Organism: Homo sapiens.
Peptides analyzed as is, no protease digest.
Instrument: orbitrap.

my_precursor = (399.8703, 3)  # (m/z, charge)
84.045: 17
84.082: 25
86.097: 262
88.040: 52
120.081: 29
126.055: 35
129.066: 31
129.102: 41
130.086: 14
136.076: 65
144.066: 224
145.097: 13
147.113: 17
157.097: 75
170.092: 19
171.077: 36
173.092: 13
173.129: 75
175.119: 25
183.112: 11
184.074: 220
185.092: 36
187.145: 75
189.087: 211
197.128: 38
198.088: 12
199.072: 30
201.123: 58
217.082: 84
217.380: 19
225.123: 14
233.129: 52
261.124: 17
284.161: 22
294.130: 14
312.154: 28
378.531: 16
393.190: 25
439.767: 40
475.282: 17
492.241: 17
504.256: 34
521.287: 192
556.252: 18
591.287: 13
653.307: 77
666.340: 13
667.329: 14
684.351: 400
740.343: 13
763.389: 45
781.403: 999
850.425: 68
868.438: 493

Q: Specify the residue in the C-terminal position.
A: That is lysine (K).

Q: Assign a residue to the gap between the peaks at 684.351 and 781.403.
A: A residue mass of 97.053, that of proline (P), matches the observed gap of 97.052.

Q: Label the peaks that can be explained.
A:
ion	m/z
y1 +K	147.113
y4 +SRM	521.287
y5 +Y	684.351
y6 +P	781.403
y7 +S	868.438
b2 +DT	217.082
y1-H2O	129.102
y1-NH3	130.086
y2-NH3	261.124
y4-NH3	504.256
y5-H2O	666.340
y5-NH3	667.329
y6-H2O	763.389
y7-H2O	850.425
b2-H2O	199.072
b3-H2O	312.154
a1	88.040
a2	189.087
int. SP-CO	157.097
int. IS-CO	173.129
int. IS-H2O	183.112
int. SP	185.092
int. IS	201.123
imm(K-NH3)	84.082
imm(L/I)	86.097
imm(Y)	136.076

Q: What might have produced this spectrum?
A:
1. DTISPYSRMK, probability 99%

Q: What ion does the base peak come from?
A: The ion y6 gives the peak at m/z 781.403; it corresponds to the last 6 residues (PYSRMK), charge 1+.

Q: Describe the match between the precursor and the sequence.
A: We calculate m/z 399.8693, so the error is +2.6 ppm.

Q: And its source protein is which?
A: Sphingolipid delta(4)-desaturase DES1 (DEGS1, O15121), residues 304 to 313.

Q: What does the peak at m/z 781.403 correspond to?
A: The ion at m/z 781.403 is y6, corresponding to the last 6 residues (PYSRMK), charge 1+.